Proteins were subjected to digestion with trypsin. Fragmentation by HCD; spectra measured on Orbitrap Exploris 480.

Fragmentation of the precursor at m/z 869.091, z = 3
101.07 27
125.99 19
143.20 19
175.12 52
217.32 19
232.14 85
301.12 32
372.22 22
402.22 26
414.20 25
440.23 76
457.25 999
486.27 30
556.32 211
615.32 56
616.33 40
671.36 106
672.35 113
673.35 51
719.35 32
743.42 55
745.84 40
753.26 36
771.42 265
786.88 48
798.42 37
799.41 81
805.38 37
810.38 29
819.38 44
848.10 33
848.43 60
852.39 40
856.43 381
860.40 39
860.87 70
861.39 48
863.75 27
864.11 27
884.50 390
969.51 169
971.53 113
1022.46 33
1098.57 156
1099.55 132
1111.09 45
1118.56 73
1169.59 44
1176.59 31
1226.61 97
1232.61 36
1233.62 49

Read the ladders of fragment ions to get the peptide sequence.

Charge 3+ and m/z 869.091 put the neutral mass of the precursor at 2604.251 Da.

y series, read from the C-terminus, starting from water plus a proton (19.018):
y1 175.12: +156.10 = R
y2 232.14: +57.02 = G
y4 457.25: +225.11 = maybe P + Q; order not shown
y5 556.32: +99.07 = V
y6 671.36: +115.04 = D
y7 799.41: +128.05 = Q
y8 856.43: +57.02 = G
y9 969.51: +113.08 = L/I
y10 1098.57: +129.06 = E
y11 1169.59: +71.02 = A
y12 1226.61: +57.02 = G
MH+ exceeds the last y ion by 1378.65, corresponding to a gap of unknown composition

The b series is read from the N-terminus and starts from a proton (1.007):
b 402.22: +401.21 = a gap of unknown composition
b 615.32: +213.10 = maybe N + V; order not shown
b 672.35: +57.03 = G
b 771.42: +99.07 = V
b 884.50: +113.08 = L/I
b 971.53: +87.03 = S
b 1118.56: +147.03 = M(+15.99)
b 1232.61: +114.05 = a mass that would fit N, or G + G

From b 1232.61, y 1226.61 and the neutral mass: 147.05 = M(+15.99)

These steps get as far as <401.21><213.10>GVLSM(+15.99)<114.05>M(+15.99)GAELGQDV<225.11>GR, leaving the gaps open. Each L may be isoleucine.

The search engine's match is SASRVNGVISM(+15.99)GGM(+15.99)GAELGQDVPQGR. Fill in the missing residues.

401.21 Da is SASR, whose residues add up to 401.202.
213.10 Da is VN, whose residues add up to 213.111.
114.05 Da is GG, whose residues add up to 114.043.
225.11 Da is PQ, whose residues add up to 225.111.
Calculated mass 2604.238 Da; observed 2604.251 Da.

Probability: 99%
Assignments: imm(Q) 101.07; y1 175.12; y2 232.14; internal GQD 301.12; b4 402.22; y4-NH3 440.23; y4 457.25; b10++ 486.27; y5 556.32; b6 615.32; y6 671.36; b7 672.35; a8 743.42; b16-NH3++ 745.84; b8 771.42; y7 799.41; b17-NH3++ 810.38; y17-H2O++ 852.39; y8 856.43; y17++ 861.39; b9 884.50; y9 969.51; b10 971.53; y10 1098.57; b11 1118.56; y11 1169.59; y12 1226.61; b13 1232.61; b13 iso1 1233.62